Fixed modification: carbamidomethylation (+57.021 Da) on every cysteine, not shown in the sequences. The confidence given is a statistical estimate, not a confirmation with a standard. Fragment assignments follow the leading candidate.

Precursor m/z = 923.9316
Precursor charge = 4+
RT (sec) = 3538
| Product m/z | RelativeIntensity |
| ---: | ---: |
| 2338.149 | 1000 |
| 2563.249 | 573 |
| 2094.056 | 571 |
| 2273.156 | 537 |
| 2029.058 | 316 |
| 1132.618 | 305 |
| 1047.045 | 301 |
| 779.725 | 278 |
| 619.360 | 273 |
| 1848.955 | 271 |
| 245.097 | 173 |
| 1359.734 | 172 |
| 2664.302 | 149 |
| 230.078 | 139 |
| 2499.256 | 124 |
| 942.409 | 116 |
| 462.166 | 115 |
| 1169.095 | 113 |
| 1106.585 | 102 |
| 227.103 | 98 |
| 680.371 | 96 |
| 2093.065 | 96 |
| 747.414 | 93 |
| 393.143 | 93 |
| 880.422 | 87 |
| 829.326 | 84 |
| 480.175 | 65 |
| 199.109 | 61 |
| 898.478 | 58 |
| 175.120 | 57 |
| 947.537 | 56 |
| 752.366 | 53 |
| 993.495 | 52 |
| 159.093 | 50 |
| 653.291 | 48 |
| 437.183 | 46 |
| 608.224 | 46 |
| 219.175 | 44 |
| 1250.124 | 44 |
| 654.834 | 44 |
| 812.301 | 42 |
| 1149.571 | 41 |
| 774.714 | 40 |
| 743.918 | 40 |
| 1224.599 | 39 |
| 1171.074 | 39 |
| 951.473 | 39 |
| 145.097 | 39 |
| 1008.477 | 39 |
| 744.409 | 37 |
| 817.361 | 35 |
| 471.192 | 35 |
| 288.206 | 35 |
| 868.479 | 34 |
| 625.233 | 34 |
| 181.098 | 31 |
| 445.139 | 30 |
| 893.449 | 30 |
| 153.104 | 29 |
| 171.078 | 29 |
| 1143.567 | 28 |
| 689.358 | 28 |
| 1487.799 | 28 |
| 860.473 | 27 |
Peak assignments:
y1	175.120
y5	619.360
y6	747.414
y8	947.537
y10	1132.618
y18	2093.065
y18^2+	1047.045
y20^3+	779.725
y22	2563.249
y23	2664.302
b2	230.078
b3	393.143
b4	480.175
b6	829.326
b7	942.409
y18-CH4SO	2029.058
y20-CH4SO	2273.156
y21-H2O^2+	1224.599
y22-CH4SO	2499.256
b4-H2O	462.166
b5-H2O	625.233
b6-NH3	812.301
int. TP-H2O	181.098
int. TP	199.109
int. PE	227.103
int. PM(+15.99)	245.097
int. SYW	437.183
int. PEPM(+15.99)	471.192
immonium W	159.093
Proposed peptides:
  NDYSYWLSTPEPM(+15.99)PM(+15.99)SM(+15.99)QP(+15.99)LKGQSIQPFISR - 20%
  NDYSYWLSTPEPM(+15.99)P(+15.99)MSM(+15.99)QP(+15.99)LKGQSIQPFISR - 15%
  NDYSYWLSTPEP(+15.99)MPM(+15.99)SM(+15.99)QP(+15.99)LKGQSIQPFISR - 15%
  NDYSYWLSTPEP(+15.99)MP(+15.99)MSM(+15.99)QP(+15.99)LKGQSIQPFISR - 10%
Too few site-determining ions to place the modification firmly.

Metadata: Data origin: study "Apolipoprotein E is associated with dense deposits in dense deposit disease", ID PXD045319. Species: Homo sapiens. Conditions of this sample: material: laser-microdissected glomeruli (FFPE kidney biopsy); clinical group: dense deposit disease. Protease: trypsin.